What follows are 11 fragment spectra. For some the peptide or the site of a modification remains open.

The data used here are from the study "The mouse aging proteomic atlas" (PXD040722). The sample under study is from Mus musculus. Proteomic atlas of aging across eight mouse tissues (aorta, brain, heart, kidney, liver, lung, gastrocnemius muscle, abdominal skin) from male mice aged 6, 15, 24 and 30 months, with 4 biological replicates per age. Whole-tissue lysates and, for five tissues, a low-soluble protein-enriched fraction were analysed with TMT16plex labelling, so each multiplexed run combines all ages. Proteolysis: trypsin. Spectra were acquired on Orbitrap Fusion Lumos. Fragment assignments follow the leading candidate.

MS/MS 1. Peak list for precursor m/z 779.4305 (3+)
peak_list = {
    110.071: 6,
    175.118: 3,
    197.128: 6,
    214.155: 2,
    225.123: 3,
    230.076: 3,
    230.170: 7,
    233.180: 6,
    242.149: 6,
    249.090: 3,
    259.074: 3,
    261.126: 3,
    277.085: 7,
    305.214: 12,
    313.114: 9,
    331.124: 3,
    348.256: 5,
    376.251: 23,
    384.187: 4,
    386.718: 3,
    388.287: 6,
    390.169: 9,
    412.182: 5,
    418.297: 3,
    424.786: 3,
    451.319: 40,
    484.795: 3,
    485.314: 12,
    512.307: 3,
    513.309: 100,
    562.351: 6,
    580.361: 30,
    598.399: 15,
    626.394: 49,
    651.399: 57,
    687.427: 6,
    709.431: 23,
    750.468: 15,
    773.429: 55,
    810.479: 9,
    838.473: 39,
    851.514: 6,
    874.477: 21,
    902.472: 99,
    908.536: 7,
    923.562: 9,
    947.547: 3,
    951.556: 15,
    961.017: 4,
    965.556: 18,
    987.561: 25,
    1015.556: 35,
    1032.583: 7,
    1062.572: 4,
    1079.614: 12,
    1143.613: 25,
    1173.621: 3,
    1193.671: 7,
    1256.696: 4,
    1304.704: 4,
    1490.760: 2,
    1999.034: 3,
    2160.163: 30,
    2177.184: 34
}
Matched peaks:
ion	m/z
y1 +K[TMTpro]	451.319
y2 +E	580.361
y3 +A	651.399
y4 +V	750.468
y5 +T	851.514
y6 +G	908.536
y7 +G	965.556
y9 +LN[Deamidated]	1193.671
b1 +[TMTpro]-A	376.251
b2 +H	513.309
b3 +I	626.394
b4 +M[Oxidation]	773.429
b5 +E	902.472
b6 +I	1015.556
b7 +Q	1143.613
b8 +L	1256.696
y2-H2O	562.351
y7-H2O	947.547
y8-H2O	1062.572
y10-NH3	1304.704
b4-CH4SO	709.431
b5-CH4SO	838.473
b6-CH4SO	951.556
b7-CH4SO	1079.614
a1	348.256
a2	485.314
a3	598.399
a5	874.477
a6	987.561
int(IQ-CO)	214.155
int(N[Deamidated]GG)	230.076
int(IQ)	242.149
int(M[Oxidation]E-CO)	249.090
int(M[Oxidation]E-H2O)	259.074
int(IM[Oxidation])	261.126
int(M[Oxidation]E)	277.085
int(N[Deamidated]GGT)	331.124
int(IM[Oxidation]E)	390.169
immonium H	110.071
whole tag	305.214
Suggested sequence: [TMTpro]-AHIM[Oxidation]EIQLN[Deamidated]GGTVAEK[TMTpro]
Conf.: 0.95

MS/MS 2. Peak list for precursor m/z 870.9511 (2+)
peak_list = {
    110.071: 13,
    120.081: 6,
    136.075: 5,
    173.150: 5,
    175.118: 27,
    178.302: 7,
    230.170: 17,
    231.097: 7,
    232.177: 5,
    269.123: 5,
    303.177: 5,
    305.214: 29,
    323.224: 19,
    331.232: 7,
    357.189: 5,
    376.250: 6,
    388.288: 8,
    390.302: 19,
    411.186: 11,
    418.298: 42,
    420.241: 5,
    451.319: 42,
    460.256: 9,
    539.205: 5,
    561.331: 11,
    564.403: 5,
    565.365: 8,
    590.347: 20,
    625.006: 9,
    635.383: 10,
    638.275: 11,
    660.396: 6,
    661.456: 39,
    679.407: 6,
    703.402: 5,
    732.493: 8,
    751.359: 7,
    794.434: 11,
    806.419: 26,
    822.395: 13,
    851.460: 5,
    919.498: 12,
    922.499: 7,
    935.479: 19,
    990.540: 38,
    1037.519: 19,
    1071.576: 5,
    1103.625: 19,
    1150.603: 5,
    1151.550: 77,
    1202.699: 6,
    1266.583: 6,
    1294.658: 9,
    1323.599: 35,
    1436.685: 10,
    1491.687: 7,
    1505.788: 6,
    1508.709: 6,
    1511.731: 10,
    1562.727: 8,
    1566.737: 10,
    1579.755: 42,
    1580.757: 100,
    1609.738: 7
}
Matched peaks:
ion	m/z
y1 +R	175.118
y2 +Q	303.177
y4 +C[+45.9877]S	539.205
y5 +V	638.275
y6 +L	751.359
y7 +A	822.395
y8 +L	935.479
y10 +SE	1151.550
y11 +D	1266.583
y12 +G	1323.599
b1 +[+304.2071]-L	418.298
b3 +GD	590.347
b5 +SE	806.419
b6 +L	919.498
b7 +A	990.540
b8 +L	1103.625
b9 +V	1202.699
a1	390.302
whole tag	305.214
Suggested sequence: [+304.2071]-LGDSELALVC[+45.9877]SQR
Conf.: 0.90

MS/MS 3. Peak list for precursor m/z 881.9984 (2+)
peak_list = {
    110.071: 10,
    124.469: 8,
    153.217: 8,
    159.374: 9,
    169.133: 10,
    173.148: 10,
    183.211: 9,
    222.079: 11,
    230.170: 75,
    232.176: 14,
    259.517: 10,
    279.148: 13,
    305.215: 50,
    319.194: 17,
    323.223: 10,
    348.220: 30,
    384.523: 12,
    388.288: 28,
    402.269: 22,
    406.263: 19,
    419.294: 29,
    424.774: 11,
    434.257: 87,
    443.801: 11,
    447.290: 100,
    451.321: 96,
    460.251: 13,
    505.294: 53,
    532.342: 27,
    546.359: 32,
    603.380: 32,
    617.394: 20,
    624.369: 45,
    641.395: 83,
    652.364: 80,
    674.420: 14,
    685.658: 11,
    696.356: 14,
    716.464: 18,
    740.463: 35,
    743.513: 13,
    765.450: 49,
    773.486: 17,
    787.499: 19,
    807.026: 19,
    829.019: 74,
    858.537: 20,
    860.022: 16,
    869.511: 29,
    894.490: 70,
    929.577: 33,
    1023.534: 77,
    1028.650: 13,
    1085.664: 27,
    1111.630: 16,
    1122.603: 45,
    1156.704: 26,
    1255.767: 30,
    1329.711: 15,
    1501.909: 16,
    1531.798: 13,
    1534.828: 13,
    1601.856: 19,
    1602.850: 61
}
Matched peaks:
ion	m/z
y1 +K[TMTpro]	451.321
y2 +W[Trp->Kynurenin]	641.395
y3 +V	740.463
y4 +E	869.511
y6 +LE	1111.630
b1 +[TMTpro]-E	434.257
b2 +A	505.294
b3 +F	652.364
b4 +L	765.450
b5 +E	894.490
b6 +E	1023.534
b7 +V	1122.603
a1	406.263
a3	624.369
whole tag	305.215
Suggested sequence: [TMTpro]-EAFLEEVW[Trp->Kynurenin]K[TMTpro]
Conf.: 0.90

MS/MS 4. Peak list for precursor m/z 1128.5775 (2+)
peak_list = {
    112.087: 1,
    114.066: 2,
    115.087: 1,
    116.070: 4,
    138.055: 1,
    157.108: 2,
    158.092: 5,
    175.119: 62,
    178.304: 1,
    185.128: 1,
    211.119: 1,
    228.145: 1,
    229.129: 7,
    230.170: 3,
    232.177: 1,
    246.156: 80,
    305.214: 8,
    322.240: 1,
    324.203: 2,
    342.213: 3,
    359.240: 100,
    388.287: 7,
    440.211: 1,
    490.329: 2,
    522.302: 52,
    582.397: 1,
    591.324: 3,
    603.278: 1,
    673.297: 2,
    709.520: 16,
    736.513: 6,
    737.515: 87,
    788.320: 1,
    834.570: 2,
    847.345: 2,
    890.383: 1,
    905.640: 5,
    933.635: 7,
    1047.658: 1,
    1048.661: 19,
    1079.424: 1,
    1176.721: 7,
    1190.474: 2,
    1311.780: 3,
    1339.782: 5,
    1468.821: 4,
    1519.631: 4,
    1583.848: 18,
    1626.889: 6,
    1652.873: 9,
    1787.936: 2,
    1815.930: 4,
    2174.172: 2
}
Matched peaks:
ion	m/z
y1 +R	175.119
y2 +A	246.156
y3 +L	359.240
y4 +Y	522.302
y5 +C[+47.9847]	673.297
y6 +D	788.320
y12	1519.631
b1 +[+304.2071]-K[+304.2071]	737.515
b2 +P	834.570
b3 +V	933.635
b4 +D	1048.661
b5 +Q	1176.721
b6 +Y	1339.782
b7 +E	1468.821
b8 +D	1583.848
y1-H2O	157.108
y1-NH3	158.092
y2-H2O	228.145
y2-NH3	229.129
y3-NH3	342.213
y9-H2O	1190.474
a1	709.520
a3	905.640
a6	1311.780
int(LA)	185.128
int(PVDQ)	440.211
int(PVDQY)	603.278
immonium R-NH3	112.087
whole tag	305.214
Suggested sequence: [+304.2071]-K[+304.2071]PVDQYEDC[+47.9847]YLAR
Conf.: 0.40

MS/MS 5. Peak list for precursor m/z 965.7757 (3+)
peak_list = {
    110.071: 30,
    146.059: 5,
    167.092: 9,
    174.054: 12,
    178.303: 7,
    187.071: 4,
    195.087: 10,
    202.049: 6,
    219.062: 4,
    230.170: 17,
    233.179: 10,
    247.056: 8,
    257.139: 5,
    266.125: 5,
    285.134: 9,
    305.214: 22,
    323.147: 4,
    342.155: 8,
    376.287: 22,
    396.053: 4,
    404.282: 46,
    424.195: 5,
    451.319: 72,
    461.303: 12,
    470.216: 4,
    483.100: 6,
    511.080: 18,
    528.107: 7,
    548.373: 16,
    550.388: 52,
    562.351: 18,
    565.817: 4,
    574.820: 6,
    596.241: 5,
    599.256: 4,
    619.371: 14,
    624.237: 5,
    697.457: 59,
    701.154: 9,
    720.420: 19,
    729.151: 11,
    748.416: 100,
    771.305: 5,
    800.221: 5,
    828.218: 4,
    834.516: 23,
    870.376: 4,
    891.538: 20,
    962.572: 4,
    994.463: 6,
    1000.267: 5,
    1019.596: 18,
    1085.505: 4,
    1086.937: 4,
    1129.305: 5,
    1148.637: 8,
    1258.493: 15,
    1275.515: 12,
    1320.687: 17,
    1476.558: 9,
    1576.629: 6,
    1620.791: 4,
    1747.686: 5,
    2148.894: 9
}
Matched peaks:
ion	m/z
y1 +K[+304.2071]	451.319
y2 +V	550.388
y3 +F	697.457
y4 +H	834.516
y5 +G	891.538
y6 +A	962.572
y7 +G	1019.596
y8 +E	1148.637
y8^2	574.820
y10 +GD	1320.687
b1 +[+304.2071]-V	404.282
b2 +G	461.303
b3 +T	562.351
b4 +G	619.371
b5 +E	748.416
b7 +PC[+45.9877]	994.463
b9 +C[+45.9877]D	1258.493
b10 +W[+31.9898]	1476.558
b13 +VGD	1747.686
y8-H2O^2	565.817
y12-NH3	1620.791
a1	376.287
a5	720.420
int(GH-CO)	167.092
int(GE)	187.071
int(GH)	195.087
int(PC[+45.9877]-CO)	219.062
int(PC[+45.9877])	247.056
int(HF-CO)	257.139
int(AGH)	266.125
int(HF)	285.134
int(GAGH)	323.147
int(GHF)	342.155
int(PC[+45.9877]C[+45.9877])	396.053
int(C[+45.9877]DW[+31.9898])	483.100
int(PC[+45.9877]C[+45.9877]D)	511.080
int(PC[+45.9877]C[+45.9877]DW[+31.9898])	729.151
int(PC[+45.9877]C[+45.9877]DW[+31.9898]V)	828.218
immonium H	110.071
whole tag	305.214
Suggested sequence: [+304.2071]-VGTGEPC[+45.9877]C[+45.9877]DW[+31.9898]VGDEGAGHFVK[+304.2071]
Conf.: 0.40

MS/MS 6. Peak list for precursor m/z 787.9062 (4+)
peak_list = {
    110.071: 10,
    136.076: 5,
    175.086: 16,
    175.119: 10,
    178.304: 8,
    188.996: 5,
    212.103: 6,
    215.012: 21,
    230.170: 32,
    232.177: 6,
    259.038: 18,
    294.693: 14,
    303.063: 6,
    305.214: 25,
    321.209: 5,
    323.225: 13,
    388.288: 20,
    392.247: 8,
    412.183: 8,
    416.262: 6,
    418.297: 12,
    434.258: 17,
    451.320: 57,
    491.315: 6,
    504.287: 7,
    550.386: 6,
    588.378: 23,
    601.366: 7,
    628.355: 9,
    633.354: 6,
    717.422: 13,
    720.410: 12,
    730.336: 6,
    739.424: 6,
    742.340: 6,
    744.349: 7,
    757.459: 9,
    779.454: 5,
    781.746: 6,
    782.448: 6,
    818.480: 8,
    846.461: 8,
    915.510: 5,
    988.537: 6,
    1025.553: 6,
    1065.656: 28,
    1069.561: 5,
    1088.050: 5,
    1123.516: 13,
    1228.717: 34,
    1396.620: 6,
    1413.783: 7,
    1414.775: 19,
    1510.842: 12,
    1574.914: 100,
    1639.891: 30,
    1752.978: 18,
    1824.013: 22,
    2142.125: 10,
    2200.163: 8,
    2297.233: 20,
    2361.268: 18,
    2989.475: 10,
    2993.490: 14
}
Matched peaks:
ion	m/z
y1 +K[+304.2071]	451.320
y2 +H	588.378
y2^2	294.693
y3 +E	717.422
y4 +E	846.461
y6 +C[+45.9877]Q	1123.516
y8 +AW[+15.9949]	1396.620
b1 +[+304.2071]-E	434.258
b3 +AQ	633.354
b4 +K[+304.2071]	1065.656
b5 +Y	1228.717
b7^2 +PN	720.410
b8 +A	1510.842
b9 +E	1639.891
b10 +L	1752.978
b11 +A	1824.013
b13^2 +W[+15.9949]C[+45.9877]	1088.050
int(PNAE)	412.183
immonium H	110.071
immonium Y	136.076
whole tag	305.214
Suggested sequence: [+304.2071]-EAQK[+304.2071]YPNAELAW[+15.9949]C[+45.9877]QEEHK[+304.2071]
Conf.: 0.40

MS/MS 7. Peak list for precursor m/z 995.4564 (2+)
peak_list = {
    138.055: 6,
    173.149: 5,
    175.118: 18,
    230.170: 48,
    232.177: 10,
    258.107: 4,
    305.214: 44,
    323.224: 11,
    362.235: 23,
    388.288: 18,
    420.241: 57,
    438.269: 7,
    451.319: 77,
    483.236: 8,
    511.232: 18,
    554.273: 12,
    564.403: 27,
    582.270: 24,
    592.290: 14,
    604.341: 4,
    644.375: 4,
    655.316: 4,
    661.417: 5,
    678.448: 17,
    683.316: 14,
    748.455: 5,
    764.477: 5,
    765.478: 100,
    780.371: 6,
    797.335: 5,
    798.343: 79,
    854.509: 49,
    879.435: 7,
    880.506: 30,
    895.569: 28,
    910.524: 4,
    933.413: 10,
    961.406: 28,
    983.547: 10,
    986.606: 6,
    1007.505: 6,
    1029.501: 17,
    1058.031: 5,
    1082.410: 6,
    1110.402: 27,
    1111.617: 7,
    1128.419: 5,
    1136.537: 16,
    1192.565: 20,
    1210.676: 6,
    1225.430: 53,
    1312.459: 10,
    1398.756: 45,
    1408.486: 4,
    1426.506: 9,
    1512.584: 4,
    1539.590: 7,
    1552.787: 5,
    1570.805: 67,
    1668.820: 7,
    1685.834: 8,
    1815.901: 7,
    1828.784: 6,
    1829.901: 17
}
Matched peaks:
ion	m/z
y1 +K[+304.2071]	451.319
y2 +L	564.403
y3 +N	678.448
y4 +S	765.478
y5 +N[+0.9840]	880.506
y6 +C[+45.9877]	1029.501
y7 +Y	1192.565
b1 +[+304.2071]-G	362.235
b2 +C[+45.9877]	511.232
b3 +A	582.270
b4 +T	683.316
b5 +D	798.343
b6 +Y	961.406
b7 +C[+45.9877]	1110.402
b8 +N[+0.9840]	1225.430
b9 +S	1312.459
b10 +N	1426.506
b11 +L	1539.590
y3-NH3	661.417
y4-NH3	748.455
b10-H2O	1408.486
a2	483.236
a3	554.273
a6	933.413
a7	1082.410
whole tag	305.214
Suggested sequence: [+304.2071]-GC[+45.9877]ATDYC[+45.9877]N[+0.9840]SNLK[+304.2071]
Conf.: 0.90

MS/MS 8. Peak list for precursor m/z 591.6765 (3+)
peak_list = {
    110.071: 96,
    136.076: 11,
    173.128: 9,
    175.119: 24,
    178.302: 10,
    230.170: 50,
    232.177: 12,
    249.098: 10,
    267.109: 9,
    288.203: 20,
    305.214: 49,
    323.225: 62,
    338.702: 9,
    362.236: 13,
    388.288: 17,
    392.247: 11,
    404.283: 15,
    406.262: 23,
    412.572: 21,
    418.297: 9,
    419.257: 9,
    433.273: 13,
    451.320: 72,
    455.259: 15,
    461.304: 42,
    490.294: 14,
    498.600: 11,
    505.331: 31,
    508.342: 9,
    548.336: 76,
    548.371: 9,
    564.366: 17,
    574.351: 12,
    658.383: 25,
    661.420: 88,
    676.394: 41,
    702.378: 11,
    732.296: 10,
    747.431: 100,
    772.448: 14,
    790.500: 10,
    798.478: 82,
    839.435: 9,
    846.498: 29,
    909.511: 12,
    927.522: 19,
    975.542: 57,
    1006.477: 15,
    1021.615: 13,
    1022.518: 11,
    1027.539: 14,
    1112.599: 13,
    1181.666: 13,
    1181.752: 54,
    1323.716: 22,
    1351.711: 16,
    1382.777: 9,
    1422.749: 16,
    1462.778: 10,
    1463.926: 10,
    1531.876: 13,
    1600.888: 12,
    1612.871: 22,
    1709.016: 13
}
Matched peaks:
ion	m/z
y1 +K[TMTpro]	451.320
y3 +IN[Ammonia-loss]	661.420
y4 +H	798.478
y5 +E	927.522
b1 +[TMTpro]-G	362.236
b2 +V	461.304
b3 +S	548.336
b4 +Q	676.394
b5 +A	747.431
b6 +V	846.498
b7 +E	975.542
b8 +H	1112.599
y5-H2O	909.511
y5-H2O^2	455.259
b4-H2O	658.383
int(EH-H2O)	249.098
int(EH)	267.109
immonium H	110.071
whole tag	305.214
Suggested sequence: [TMTpro]-GVSQAVEHIN[Ammonia-loss]K[TMTpro]
Conf.: 0.75

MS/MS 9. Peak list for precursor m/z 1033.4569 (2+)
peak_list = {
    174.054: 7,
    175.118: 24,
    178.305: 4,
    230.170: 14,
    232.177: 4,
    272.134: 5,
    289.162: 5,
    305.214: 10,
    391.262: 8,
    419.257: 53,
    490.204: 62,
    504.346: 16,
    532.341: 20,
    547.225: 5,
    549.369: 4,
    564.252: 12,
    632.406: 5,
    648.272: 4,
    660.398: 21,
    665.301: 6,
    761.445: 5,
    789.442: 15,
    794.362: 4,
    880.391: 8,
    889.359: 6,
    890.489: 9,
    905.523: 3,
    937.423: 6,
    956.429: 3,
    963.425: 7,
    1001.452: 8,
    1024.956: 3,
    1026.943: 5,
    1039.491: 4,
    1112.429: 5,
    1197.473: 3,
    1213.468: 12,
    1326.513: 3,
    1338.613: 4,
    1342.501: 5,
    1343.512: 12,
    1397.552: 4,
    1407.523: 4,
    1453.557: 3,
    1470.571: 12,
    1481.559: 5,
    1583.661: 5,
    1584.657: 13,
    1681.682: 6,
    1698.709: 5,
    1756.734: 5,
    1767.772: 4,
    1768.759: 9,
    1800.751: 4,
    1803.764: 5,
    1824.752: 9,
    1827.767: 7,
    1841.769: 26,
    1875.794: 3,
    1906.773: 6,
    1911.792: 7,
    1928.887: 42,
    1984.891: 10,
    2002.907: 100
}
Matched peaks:
ion	m/z
y1 +R	175.118
y2 +N	289.162
y4 +GW[+31.9898]	564.252
y5 +T	665.301
y7 +SQ	880.391
b1 +[+304.2071]-N	419.257
b2 +I	532.341
b3 +Q	660.398
b4 +E	789.442
b5 +T	890.489
b6 +C[+45.9877]	1039.491
y2-NH3	272.134
y3-NH3	490.204
y4-NH3	547.225
y5-NH3	648.272
y8-CH4SO	963.425
y9-CH4SO	1112.429
y10-CH4SO	1213.468
y12-CH4SO	1470.571
y13-CH4SO	1583.661
a1	391.262
a2	504.346
a3	632.406
a4	761.445
prec-CH4SO^2	1001.452
whole tag	305.214
Suggested sequence: [+304.2071]-NIQETC[+45.9877]M[+15.9949]SQTGW[+31.9898]NR
Conf.: 0.40

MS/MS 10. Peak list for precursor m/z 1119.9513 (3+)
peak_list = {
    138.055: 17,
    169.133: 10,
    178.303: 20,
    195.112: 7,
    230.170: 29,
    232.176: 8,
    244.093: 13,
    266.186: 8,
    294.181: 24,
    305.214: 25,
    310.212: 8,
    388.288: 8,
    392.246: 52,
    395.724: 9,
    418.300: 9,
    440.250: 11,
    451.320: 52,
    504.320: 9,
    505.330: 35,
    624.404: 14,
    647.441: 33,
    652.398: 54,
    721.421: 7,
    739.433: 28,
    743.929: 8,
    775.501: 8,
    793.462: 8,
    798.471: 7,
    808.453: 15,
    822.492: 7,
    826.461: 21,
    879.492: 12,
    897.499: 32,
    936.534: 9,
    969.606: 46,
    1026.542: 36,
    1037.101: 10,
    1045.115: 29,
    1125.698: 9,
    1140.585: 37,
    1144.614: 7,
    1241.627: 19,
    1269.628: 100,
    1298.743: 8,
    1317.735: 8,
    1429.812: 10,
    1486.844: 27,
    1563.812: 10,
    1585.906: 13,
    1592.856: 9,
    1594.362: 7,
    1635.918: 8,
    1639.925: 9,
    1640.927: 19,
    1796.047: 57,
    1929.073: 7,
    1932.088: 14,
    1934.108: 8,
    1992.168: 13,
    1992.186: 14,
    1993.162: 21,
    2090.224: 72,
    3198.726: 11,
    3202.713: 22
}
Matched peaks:
ion	m/z
y1 +K[TMTpro]	451.320
y3 +PV	647.441
y4 +Q	775.501
y6 +PP	969.606
y7 +R	1125.698
y9 +NW[Trp->Kynurenin]	1429.812
y10 +G	1486.844
y10^2	743.929
y11 +V	1585.906
y11^2	793.462
y13 +PL	1796.047
y15 +PV	1992.168
y16^2 +P	1045.115
b1 +[TMTpro]-S	392.246
b2 +L	505.330
b3 +F	652.398
b4 +S	739.433
b5 +S	826.461
b6 +A	897.499
b7 +E	1026.542
b8 +N	1140.585
b9 +E	1269.628
y8-NH3	1298.743
b4-H2O	721.421
b5-H2O	808.453
b6-H2O	879.492
a3	624.404
a5	798.471
a9	1241.627
int(PP)	195.112
int(EN)	244.093
int(PPV)	294.181
int(VPL)	310.212
int(PPVPL)	504.320
whole tag	305.214
y15 iso1	1993.162
Suggested sequence: [TMTpro]-SLFSSAENEPPVPLVGNW[Trp->Kynurenin]RPPQPVK[TMTpro]
Conf.: 0.90

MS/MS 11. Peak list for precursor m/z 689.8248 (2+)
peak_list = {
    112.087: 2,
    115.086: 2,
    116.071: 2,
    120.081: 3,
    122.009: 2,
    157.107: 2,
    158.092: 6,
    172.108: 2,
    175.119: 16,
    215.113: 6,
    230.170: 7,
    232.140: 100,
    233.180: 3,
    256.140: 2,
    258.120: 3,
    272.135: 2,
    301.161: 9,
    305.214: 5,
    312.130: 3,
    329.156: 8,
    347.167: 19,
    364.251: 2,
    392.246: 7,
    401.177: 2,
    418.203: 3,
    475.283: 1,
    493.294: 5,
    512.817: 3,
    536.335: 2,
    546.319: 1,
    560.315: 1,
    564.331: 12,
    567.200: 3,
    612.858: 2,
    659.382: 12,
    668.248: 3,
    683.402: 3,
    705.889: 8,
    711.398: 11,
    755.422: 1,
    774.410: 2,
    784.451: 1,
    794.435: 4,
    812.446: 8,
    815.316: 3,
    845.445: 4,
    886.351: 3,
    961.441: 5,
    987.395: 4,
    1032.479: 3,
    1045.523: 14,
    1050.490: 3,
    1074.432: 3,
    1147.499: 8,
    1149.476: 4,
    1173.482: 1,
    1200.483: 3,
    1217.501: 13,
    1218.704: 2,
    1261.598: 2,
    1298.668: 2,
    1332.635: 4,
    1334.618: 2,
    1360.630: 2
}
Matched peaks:
ion	m/z
y1 +R	175.119
y2 +G	232.140
y3 +N[+0.9840]	347.167
y4 +A	418.203
y5 +C[+45.9877]	567.200
y6 +T	668.248
y7 +F	815.316
y8 +A	886.351
y9 +T	987.395
b1 +[+304.2071]-S	392.246
b2 +T	493.294
b3 +A	564.331
b4 +F	711.398
b5 +T	812.446
b6 +C[+45.9877]	961.441
b7 +A	1032.479
b8 +N[+0.9840]	1147.499
y1-H2O	157.107
y1-NH3	158.092
y2-NH3	215.113
y3-H2O	329.156
y4-NH3	401.177
b2-H2O	475.283
b3-H2O	546.319
b5-H2O	794.435
a1	364.251
a3	536.335
a4	683.402
a5	784.451
immonium R-NH3	112.087
immonium F	120.081
whole tag	305.214
Suggested sequence: [+304.2071]-STAFTC[+45.9877]AN[+0.9840]GR
Conf.: 0.90